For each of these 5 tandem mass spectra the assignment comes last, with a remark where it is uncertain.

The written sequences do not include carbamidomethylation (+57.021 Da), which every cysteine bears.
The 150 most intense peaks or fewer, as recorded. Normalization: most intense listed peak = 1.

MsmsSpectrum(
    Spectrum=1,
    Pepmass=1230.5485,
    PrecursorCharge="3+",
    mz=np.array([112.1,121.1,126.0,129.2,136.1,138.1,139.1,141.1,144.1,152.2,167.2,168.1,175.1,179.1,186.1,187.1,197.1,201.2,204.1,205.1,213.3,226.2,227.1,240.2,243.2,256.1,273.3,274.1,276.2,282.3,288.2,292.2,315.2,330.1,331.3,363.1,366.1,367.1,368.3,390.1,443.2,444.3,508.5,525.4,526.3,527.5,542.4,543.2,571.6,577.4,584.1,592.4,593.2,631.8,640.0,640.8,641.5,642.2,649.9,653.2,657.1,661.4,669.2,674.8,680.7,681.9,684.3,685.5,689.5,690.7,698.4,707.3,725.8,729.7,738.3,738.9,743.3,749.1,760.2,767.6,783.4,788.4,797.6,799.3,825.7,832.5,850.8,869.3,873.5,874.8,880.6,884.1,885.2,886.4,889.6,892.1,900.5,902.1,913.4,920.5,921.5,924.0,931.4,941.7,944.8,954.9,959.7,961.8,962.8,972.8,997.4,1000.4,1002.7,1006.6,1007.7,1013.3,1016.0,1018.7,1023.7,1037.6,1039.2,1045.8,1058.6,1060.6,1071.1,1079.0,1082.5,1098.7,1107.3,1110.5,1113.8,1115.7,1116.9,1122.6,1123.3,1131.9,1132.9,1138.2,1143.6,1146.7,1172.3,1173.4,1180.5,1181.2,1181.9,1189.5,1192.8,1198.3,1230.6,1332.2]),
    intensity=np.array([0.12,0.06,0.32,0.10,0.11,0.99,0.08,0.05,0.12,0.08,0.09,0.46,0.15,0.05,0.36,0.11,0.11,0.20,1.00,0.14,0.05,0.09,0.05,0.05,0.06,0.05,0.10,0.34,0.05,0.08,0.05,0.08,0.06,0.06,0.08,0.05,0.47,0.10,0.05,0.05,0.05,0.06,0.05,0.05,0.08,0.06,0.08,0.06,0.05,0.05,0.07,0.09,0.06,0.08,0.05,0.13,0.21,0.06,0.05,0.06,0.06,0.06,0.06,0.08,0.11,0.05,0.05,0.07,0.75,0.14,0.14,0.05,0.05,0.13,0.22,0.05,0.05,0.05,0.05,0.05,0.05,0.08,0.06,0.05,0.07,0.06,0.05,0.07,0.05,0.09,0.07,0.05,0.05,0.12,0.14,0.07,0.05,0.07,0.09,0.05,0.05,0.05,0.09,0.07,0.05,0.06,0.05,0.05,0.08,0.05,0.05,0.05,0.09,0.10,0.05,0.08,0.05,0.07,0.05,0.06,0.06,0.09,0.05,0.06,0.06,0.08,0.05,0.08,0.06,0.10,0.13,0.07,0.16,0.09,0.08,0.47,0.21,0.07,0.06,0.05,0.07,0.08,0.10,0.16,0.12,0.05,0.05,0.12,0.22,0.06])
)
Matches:
1) EVAENQQNQSSDPEEEKGSQPPPAAESQSS[Phospho]LRR (confidence 40%)
2) EVAENQQNQSSDPEEEKGSQPPPAAESQS[Phospho]SLRR (confidence 35%)
3) EVAENQQNQSSDPEEEKGSQPPPAAES[Phospho]QSSLRR (confidence 20%)
Annotated peaks, taking the likeliest candidate: y1 at 175.1; a2 at 201.2; y2 at 331.3; y3 at 444.3; b5-17 at 526.3; y13-98^2+ at 689.5; y5 at 698.4; b7 at 799.3; y16^2+ at 874.8; y17-98^2+ at 889.6; y7 or b8 at 913.4; b10-18 at 1110.5; y9 at 1113.8; y20-18^2+ at 1123.3; y20^2+ or y21-98^2+ at 1131.9; y21^2+ at 1180.5; p-98^3+ at 1198.3

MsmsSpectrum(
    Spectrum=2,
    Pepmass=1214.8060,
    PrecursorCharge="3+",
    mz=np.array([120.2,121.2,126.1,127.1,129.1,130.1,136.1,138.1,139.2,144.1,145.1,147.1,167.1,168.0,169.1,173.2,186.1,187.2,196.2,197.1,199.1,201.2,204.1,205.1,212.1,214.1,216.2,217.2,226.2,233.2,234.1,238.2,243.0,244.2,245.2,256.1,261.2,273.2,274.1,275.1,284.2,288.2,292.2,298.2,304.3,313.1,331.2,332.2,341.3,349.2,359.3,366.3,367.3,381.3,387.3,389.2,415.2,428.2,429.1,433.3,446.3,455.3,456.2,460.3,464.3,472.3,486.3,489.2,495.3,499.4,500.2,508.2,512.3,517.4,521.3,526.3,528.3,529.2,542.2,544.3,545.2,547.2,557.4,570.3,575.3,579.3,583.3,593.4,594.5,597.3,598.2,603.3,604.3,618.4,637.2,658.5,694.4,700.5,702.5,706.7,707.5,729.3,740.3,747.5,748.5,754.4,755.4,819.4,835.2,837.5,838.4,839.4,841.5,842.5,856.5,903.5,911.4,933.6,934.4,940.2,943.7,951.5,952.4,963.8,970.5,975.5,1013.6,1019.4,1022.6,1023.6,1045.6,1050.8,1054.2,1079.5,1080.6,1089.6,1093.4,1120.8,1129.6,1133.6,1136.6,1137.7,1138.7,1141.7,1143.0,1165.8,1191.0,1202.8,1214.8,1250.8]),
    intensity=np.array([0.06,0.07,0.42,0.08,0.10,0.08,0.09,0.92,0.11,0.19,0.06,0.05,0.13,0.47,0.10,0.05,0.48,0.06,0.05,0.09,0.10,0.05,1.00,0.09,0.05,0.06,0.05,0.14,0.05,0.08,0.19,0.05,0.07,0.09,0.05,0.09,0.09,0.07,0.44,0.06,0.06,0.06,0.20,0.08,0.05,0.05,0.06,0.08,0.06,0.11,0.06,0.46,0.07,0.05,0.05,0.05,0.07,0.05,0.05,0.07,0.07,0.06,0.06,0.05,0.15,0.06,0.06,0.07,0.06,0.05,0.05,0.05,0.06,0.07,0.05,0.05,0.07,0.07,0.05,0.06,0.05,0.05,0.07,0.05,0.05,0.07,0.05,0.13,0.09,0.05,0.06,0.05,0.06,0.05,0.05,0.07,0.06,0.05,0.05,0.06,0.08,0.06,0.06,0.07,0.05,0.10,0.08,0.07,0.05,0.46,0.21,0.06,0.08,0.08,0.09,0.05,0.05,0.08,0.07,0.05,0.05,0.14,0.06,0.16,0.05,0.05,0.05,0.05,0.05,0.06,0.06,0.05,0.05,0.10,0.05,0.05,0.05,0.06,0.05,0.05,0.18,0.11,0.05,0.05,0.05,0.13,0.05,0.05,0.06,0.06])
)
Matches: unknown

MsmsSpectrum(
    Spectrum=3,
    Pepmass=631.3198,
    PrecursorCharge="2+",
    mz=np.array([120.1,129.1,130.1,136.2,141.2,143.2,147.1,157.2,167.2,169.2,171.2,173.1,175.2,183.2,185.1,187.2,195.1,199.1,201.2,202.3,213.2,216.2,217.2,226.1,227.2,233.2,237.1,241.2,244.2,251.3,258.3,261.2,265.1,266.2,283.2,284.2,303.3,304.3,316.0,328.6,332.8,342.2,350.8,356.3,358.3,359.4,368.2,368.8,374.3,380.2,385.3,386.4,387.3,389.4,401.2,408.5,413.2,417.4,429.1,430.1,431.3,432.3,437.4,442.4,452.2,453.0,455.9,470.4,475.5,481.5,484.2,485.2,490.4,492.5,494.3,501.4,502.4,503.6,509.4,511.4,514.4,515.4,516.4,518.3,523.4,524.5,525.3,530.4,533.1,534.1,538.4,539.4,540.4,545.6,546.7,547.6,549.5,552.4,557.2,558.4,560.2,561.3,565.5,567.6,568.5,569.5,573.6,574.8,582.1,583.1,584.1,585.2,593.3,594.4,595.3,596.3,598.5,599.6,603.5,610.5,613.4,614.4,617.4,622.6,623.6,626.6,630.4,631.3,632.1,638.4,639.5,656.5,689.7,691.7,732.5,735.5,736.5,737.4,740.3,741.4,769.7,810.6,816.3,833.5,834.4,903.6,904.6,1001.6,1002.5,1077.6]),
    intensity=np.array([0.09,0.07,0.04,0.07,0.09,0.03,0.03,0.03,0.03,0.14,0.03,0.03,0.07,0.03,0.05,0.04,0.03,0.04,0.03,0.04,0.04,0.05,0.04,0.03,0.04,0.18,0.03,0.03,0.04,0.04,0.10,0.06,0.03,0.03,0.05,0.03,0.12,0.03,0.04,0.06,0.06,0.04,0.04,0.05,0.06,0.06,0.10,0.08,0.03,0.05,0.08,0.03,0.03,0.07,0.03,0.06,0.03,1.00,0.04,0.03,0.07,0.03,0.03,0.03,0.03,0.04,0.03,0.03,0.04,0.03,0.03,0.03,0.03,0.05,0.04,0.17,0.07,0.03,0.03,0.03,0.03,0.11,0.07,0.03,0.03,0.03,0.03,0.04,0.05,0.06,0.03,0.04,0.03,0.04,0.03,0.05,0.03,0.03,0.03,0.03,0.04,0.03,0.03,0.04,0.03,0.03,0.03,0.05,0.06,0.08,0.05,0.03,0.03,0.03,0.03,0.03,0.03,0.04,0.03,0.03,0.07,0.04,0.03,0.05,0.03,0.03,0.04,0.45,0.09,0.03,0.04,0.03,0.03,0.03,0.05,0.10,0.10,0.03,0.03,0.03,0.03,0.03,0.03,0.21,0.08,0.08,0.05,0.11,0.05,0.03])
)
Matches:
1) FIPAPPSS[Phospho]PLR (confidence 80%)
2) FIPAPPS[Phospho]SPLR (confidence 15%)
Annotated peaks, taking the likeliest candidate: y1 at 175.2; a2 at 233.2; b2 at 261.2; b3 at 358.3; y3-17 or y7-98^2+ at 368.2; y3 at 385.3; y3 iso1 at 386.4; y7^2+ at 417.4; y9^2+ at 501.4; y4 at 552.4; y6-98 at 638.4; y7-98 at 735.5; y6 at 736.5; y6 iso1 at 737.4; y7 at 833.5; y7 iso1 at 834.4; y9-98 at 903.6; y9 at 1001.6; y9 iso1 at 1002.5

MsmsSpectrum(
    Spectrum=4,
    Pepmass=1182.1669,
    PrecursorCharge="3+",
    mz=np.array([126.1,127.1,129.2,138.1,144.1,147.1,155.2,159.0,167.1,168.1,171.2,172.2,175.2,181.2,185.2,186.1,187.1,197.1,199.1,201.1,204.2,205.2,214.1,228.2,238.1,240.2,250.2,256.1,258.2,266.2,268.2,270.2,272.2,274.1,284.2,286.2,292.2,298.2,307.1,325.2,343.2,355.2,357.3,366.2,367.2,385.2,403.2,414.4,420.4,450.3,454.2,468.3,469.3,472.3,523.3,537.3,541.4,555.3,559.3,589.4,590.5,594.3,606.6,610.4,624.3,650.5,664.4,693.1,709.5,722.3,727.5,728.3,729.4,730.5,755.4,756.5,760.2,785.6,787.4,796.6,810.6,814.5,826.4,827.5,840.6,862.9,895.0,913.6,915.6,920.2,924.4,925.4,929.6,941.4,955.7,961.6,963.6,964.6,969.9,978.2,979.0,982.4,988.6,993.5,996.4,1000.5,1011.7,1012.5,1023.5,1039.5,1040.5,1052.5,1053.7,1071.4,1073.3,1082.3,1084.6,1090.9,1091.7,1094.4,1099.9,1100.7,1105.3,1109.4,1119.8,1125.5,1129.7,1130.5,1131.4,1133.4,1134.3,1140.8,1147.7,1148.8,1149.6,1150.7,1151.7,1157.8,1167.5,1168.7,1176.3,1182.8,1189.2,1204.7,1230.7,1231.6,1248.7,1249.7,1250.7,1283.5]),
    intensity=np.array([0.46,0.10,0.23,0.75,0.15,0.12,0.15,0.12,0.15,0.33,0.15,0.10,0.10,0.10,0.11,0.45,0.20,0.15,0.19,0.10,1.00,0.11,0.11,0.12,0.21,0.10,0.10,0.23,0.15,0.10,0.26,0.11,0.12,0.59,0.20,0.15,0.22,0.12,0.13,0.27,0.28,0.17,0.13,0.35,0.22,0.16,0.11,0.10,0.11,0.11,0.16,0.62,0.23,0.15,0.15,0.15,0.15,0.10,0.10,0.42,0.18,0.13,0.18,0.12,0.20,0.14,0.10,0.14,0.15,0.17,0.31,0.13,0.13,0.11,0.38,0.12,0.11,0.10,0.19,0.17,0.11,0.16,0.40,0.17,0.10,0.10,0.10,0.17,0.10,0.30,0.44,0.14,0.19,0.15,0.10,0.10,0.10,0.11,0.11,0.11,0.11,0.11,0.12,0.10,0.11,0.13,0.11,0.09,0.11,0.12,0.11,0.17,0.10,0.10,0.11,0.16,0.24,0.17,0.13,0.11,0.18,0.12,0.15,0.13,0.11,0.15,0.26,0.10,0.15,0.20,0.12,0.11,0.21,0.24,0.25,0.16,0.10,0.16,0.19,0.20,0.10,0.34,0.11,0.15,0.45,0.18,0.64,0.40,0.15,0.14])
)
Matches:
1) GEGSSSLHASSFTPGTSPTSVSSLDEDSDSS[Phospho]PSHK (confidence 90%)
2) GEGSSSLHASSFTPGTSPTSVSSLDEDSDS[Phospho]SPSHK (confidence 5%)
Annotated peaks, taking the likeliest candidate: y1-18 at 129.2; y1 at 147.1; y3^2+ at 186.1; y2 at 284.2; y4-18 at 450.3; y4 at 468.3; y4 iso1 at 469.3; y5-98 at 537.3; y6-98 at 624.3; y6 at 722.3; b8 at 755.4; b8 iso1 at 756.5; b9 or y8-98 at 826.4; b19^2+ at 895.0; y8 at 924.4; y8 iso1 at 925.4; y17^2+ or b20-18^2+ at 929.6; b11-18 at 982.4; b11 at 1000.5; y9 at 1039.5; b25^2+ at 1189.2; b13-18 at 1230.7; b13-18 iso1 at 1231.6; b13 at 1248.7; b13 iso1 at 1249.7; y11 at 1283.5

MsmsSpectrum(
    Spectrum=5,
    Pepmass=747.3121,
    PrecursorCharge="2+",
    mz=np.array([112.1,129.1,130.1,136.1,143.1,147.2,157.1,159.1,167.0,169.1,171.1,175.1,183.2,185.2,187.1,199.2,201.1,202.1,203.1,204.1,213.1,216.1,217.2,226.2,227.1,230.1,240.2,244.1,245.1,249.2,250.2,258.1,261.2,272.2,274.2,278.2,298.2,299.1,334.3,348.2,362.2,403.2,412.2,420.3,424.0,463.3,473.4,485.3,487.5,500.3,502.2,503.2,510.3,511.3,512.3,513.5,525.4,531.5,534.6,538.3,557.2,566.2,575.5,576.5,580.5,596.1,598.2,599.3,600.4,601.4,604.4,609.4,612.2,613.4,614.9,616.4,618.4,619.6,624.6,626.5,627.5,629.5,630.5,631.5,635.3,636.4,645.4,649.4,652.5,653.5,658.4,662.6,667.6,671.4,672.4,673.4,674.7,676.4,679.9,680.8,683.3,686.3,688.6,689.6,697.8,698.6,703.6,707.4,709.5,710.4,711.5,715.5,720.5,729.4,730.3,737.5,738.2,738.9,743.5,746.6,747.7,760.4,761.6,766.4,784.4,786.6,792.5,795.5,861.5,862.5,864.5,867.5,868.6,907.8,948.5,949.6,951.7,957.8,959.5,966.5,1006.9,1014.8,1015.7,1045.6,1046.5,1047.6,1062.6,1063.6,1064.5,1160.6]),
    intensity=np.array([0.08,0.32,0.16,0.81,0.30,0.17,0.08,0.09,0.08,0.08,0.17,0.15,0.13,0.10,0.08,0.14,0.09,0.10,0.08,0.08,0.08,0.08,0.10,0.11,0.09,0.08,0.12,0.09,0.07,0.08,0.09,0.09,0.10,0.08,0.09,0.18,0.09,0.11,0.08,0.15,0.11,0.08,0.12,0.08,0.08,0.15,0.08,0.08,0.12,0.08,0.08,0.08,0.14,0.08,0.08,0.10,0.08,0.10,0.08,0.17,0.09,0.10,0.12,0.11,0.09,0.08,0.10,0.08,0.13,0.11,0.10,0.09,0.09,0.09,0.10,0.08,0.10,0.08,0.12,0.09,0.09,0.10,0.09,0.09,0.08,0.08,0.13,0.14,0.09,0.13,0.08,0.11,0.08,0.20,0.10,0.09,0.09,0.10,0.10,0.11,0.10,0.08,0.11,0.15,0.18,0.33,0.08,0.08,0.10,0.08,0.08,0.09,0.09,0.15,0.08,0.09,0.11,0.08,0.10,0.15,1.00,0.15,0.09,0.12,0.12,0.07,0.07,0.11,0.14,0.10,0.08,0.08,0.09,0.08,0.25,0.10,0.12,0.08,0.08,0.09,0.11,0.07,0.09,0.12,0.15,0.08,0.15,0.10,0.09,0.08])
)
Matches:
1) GLYNSTDS[Phospho]LDSNK (confidence 90%)
Annotated peaks: y1-18 at 129.1; Imm-Y at 136.1; a2 at 143.1; y1 at 147.2; b2 at 171.1; y2 at 261.2; b3 at 334.3; y3 at 348.2; y4 at 463.3; y6-98 at 645.4; p-98^2+ at 698.6; y7-98 at 760.4; y7-98 iso1 at 761.6; y8-98 at 861.5; y8-98 iso1 at 862.5; y9-98 at 948.5; y9-98 iso1 at 949.6; y8 at 959.5; y9 at 1046.5; y9 iso1 at 1047.6

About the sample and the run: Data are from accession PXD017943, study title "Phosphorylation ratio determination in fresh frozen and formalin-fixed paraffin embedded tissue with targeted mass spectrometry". The sample was taken from Homo sapiens. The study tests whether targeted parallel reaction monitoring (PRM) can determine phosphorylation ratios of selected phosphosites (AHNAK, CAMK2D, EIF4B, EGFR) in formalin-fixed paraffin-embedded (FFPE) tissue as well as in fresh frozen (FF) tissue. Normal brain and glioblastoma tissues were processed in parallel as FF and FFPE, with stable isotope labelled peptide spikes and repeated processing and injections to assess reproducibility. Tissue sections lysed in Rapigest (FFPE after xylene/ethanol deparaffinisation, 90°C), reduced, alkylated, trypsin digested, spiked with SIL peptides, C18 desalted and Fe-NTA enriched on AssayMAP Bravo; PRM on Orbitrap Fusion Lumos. Instrument for these spectra: Orbitrap Fusion Lumos. MS2 resolution: low (0.5 m/z tolerance).